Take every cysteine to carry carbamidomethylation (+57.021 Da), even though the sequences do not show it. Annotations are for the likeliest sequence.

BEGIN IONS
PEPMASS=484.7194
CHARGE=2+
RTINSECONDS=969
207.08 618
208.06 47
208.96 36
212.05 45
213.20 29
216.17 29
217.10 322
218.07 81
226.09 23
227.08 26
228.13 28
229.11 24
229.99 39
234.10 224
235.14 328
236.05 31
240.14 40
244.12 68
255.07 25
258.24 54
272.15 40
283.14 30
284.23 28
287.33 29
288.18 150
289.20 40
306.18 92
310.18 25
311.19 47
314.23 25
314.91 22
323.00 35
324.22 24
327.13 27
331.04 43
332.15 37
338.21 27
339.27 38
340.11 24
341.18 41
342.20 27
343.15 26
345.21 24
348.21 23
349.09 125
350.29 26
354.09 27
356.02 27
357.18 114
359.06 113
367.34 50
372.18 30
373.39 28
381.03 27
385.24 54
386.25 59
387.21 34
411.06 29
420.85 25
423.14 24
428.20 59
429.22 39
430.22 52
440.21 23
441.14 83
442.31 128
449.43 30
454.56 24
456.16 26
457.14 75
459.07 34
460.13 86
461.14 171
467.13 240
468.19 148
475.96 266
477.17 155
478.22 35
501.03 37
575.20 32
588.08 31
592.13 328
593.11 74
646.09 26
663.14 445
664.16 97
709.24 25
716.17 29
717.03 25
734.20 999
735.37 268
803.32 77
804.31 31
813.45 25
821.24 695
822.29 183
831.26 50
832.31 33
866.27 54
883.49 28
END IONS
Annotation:
234.10	y2
349.09	y3
592.13	y5
663.14	y6
734.20	y7
821.24	y8
235.14	b2
306.18	b3
460.13	y4-NH3
803.32	y8-H2O
288.18	b3-H2O
359.06	b4-H2O
207.08	a2
217.10	b2-H2O or y2-NH3
475.96	parent-H2O^2+
593.11	y5 M+1
664.16	y6 M+1
Candidate: FSAADQDSK (confidence 99%)
Modified residues: none
Formula: C40H61N11O17
Calculated monoisotopic mass: 967.4247 Da
Mass error: -0.5 ppm
Share of listed intensity explained: 55%
Backbone bonds with an ion: 6 of 8
Organism: Bacillus subtilis
Order not shown by the fragments: D5-Q6, S8-K9

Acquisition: The sample material stems from Bacillus subtilis subsp. subtilis NCIB 3610 = ATCC 6051 = DSM 10. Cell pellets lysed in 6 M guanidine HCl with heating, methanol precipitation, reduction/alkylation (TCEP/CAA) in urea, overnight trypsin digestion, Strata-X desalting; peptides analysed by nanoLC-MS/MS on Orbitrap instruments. Experimental condition: strain: NCIB 3610; material: pellicle biofilm cells; time: 32 h. Digested with trypsin. Method used for fragmentation: HCD. Fragment tolerance: 0.5 m/z.